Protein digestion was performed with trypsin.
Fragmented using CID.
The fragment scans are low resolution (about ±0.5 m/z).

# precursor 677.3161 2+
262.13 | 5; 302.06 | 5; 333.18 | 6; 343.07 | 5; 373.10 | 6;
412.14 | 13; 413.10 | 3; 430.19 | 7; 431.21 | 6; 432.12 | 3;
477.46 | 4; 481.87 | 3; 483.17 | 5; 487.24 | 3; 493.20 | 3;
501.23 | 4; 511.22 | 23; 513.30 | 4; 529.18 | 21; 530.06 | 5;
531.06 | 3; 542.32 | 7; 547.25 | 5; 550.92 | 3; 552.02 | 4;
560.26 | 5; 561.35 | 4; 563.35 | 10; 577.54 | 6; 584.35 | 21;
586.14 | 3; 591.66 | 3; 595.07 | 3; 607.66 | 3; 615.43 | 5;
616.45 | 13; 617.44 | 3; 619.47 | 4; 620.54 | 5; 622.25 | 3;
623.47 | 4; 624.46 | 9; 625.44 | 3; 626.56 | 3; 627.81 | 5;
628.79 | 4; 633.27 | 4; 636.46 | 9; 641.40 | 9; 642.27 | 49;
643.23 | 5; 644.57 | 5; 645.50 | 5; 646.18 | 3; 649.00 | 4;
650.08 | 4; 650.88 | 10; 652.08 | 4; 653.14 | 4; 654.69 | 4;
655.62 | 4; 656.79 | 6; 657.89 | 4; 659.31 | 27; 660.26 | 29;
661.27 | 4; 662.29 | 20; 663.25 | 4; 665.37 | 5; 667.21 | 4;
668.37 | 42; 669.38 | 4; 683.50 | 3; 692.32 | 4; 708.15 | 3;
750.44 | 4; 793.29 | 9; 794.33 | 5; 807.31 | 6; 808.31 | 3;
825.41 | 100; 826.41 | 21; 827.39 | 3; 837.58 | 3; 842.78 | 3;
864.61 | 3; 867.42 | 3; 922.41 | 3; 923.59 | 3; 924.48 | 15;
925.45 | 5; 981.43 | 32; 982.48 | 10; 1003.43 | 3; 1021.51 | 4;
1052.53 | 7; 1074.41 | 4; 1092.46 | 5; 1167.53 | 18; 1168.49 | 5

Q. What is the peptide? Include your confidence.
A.
1) SVDAGVYDDVASR	firm

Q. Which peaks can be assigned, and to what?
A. y2 262.13 | b3 302.06 | y3 333.18 | b4 373.10 | b5-H2O 412.14 | b5-H2O isotope 413.10 | b5 430.19 | b6-H2O 511.22 | b6 529.18 | b6 isotope 530.06 | y5 547.25 | y11^2 584.35 | y6 662.29 | y6 isotope 663.25 | parent-H2O^2 668.37 | b7 692.32 | y7 825.41 | y7 isotope 826.41 | b9 922.41 | y8 924.48 | y8 isotope 925.45 | y9 981.43 | y9 isotope 982.48 | b10-H2O 1003.43 | b10 1021.51 | y10 1052.53 | b11 1092.46 | y11 1167.53 | y11 isotope 1168.49

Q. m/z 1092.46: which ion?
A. You are looking at b11 at m/z 1092.46, which corresponds to the first 11 residues (SVDAGVYDDVA), charge 1+.

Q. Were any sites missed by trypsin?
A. No site was missed.

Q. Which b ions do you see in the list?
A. b3, b4, b5, b6, b7, b9, b10 and b11.

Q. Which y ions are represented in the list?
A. y2, y3, y5, y6, y7, y8, y9, y10 and y11.